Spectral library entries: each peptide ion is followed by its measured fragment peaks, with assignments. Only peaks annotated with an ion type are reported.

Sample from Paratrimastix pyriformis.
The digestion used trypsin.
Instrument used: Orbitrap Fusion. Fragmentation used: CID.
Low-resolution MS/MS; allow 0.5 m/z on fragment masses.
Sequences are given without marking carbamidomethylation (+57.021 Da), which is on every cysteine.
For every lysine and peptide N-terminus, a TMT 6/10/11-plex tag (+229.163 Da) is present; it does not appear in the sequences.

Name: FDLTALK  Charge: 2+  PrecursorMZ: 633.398
349.30	8	a1
376.32	57	y1
489.32	22	y2
492.26	100	b2
560.39	33	y3
605.35	27	b3
624.37	36	precursor-H2O 2+
661.46	32	y4
706.29	21	b4
774.51	80	y5
777.42	25	b5
889.52	28	y6
P(correct): 99%

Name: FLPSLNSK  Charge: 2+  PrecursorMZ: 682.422
349.32	12	a1
376.23	15	y1
377.22	56	b1
462.33	12	a2
463.29	10	y2
490.34	62	b2
577.26	9	y3
673.52	24	precursor-H2O 2+
690.31	9	y4
874.56	100	y6
901.52	8	b6
987.61	27	y7
P(correct): 99%

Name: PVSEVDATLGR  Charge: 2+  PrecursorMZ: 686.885
328.17	3	y3-NH3
398.37	7	a2
426.31	11	b2
446.29	2	y4
499.23	4	y5-H2O
513.31	5	b3
517.39	100	y5
632.23	4	y6
642.37	17	b4
677.84	24	precursor-H2O 2+
731.39	12	y7
741.36	8	b5
856.56	97	b6
860.34	4	y8
927.48	8	b7
947.52	18	y9
1010.69	5	b8-H2O
1028.61	8	b8
1046.55	5	y10
1123.68	3	b9-H2O
1198.74	6	b10
P(correct): 99%